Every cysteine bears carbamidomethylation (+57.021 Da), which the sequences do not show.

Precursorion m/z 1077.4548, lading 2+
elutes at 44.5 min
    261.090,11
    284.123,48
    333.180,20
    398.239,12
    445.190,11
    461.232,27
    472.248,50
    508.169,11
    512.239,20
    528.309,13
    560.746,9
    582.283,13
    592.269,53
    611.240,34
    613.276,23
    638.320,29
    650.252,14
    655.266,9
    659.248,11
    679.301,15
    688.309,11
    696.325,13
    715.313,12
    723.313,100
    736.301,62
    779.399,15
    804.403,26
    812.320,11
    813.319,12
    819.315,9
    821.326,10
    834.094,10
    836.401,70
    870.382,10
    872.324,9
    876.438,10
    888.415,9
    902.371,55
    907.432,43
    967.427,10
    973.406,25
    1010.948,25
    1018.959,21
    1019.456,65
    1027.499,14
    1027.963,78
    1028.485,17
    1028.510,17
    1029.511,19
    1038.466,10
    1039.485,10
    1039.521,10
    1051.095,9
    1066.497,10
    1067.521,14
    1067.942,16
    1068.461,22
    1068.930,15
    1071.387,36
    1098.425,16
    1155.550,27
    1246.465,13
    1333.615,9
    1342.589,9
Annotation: 284.123 -> b3; 472.248 -> y4; 512.239 -> b5; 613.276 -> b6; 638.320 -> y6-H3PO4; 736.301 -> y6; 813.319 -> y15-NH3++; 902.371 -> y8-H3PO4; 967.427 -> b10-NH3; 973.406 -> y9-H3PO4; 1010.948 -> y19-H2O++; 1028.485 -> p-H3PO4++; 1066.497 -> b11-NH3; 1068.461 -> p-H2O++; 1068.930 -> p-NH3++; 1071.387 -> y9
Best match: DPALDTNGSLVAPS[Phospho]PS[Phospho]PEAR [90%]
PTMs: phosphorylation on S14 and phosphorylation on S16
Theoretical neutral mass: 2152.9079 Da
Precursor mass error: -6.0 ppm
Intensity explained: 32%
Source protein: LIM domain-binding protein 3 (LDB3, O75112)
Taxon: Homo sapiens
Observed mass: 2152.895 Da
Order taken from the database: D1-A3, L4-D5, N7-V11, A12-S14, P15-S16, P17-R20
Probably co-isolated: KS[Phospho]SLDSNSSEMAIMMGADAK, charge 2, m/z 1076.95; its peaks: 461.232 -> y5; 592.269 -> y6; 611.240 -> b5; 723.313 -> y7; 812.320 -> b7; 836.401 -> y8; 907.432 -> y9; 1246.465 -> b11

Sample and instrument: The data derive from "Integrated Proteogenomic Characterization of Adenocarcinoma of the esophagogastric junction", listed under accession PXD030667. The sample analysed here came from Homo sapiens. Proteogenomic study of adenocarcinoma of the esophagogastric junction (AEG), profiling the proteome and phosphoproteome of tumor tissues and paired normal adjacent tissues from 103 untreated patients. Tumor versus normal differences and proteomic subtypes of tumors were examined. Digested with trypsin. The experiment used autoflex as its mass spectrometer.